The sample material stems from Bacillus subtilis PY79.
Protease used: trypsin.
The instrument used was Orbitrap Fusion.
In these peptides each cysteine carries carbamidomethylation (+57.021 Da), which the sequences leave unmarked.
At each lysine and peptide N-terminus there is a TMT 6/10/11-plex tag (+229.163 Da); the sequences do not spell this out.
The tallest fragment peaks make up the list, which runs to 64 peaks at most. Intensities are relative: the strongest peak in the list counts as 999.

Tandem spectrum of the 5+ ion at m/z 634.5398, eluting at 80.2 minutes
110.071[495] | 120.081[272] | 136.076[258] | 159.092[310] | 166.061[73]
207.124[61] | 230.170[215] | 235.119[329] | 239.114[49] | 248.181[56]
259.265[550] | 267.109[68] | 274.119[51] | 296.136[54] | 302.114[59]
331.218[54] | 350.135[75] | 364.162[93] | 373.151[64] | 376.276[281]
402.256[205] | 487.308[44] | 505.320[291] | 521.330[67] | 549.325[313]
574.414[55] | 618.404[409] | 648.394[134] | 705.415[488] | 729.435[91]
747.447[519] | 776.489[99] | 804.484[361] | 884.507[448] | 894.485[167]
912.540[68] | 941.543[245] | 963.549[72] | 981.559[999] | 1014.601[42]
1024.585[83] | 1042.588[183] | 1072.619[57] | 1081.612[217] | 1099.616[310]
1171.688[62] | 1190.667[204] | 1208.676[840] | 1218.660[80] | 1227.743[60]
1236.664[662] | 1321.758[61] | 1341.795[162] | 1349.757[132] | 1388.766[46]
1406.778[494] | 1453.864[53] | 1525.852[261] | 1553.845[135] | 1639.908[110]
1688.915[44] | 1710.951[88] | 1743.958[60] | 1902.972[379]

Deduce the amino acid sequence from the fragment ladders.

Since the precursor at m/z 634.5398 has charge 5+, its neutral mass is 3167.663 Da.

y series, reading in from the C-terminus, initial value water plus a proton (19.018):
y1 376.276: +357.258 = K(+229.16)
y2 505.320: +129.044 = E
y3 618.404: +113.084 = L/I
y4 747.447: +129.043 = E
y5 884.507: +137.060 = H
y6 981.559: +97.052 = P
Between the last y ion and the whole peptide (MH+): 2187.11 = a gap of unknown composition

b series, read from the N-terminus, beginning at a proton (1.007):
b1 331.218: +330.211 = T with the terminal +229.16
b2 402.256: +71.038 = A
b3 549.325: +147.069 = F
b4 648.394: +99.069 = V
b5 705.415: +57.021 = G
b6 804.484: +99.069 = V
b7 941.543: +137.059 = H
b8 1042.588: +101.045 = T
b9 1099.616: +57.028 = G
b10 1236.664: +137.048 = H
b11 1349.757: +113.093 = L/I
b12 1406.778: +57.021 = G
b13 1553.845: +147.067 = F
b ion 1902.972: +349.127 = maybe W + Y; order not shown

Joining the ladders at b 1902.972 and y 981.559: 285.15 = maybe E + R, or V + W; order not shown

These steps get as far as TAFVGVHTGHLGF[349.127 Da][285.15 Da]PHELEK, leaving the gaps open. Each L may be isoleucine.

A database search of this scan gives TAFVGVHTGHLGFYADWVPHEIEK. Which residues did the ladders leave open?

YAD accounts for the 349.127 gap (calc. 349.127).
WV accounts for the 285.15 gap (calc. 285.148).
The peptide's calculated mass is 3167.660 Da.

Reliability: very high
Peaks accounted for: 981.56 -> y6, 1208.68 -> a10, 1236.66 -> b10, 747.45 -> y4, 110.07 -> H immonium, 1406.78 -> b12, 705.42 -> b5, 884.51 -> y5, 618.40 -> y3, 1902.97 -> b16, 804.48 -> b6, 235.12 -> PH internal, 549.33 -> b3, 159.09 -> W immonium, 1099.62 -> b9, 505.32 -> y2, 376.28 -> y1, 120.08 -> F immonium, 1525.85 -> a13, 136.08 -> Y immonium, 941.54 -> b7, 230.17 -> intact tag, 402.26 -> b2, 1042.59 -> b8, 894.49 -> b15^2, 1553.85 -> b13, 648.39 -> b4, 1349.76 -> b11, 776.49 -> a6, 364.16 -> PHE internal, 729.44 -> y4-18, 1024.59 -> b8-18, 1218.66 -> b10-18, 350.14 -> YAD internal, 963.55 -> y6-18, 267.11 -> HE internal, 521.33 -> a3, 373.15 -> ADW internal, 1321.76 -> a11, 207.12 -> PH-28 internal, 302.11 -> DW internal, 296.14 -> HTG internal, 331.22 -> b1, 274.12 -> DW-28 internal, 239.11 -> HT internal, 1388.77 -> b12-18, 487.31 -> y2-18, 1014.60 -> a8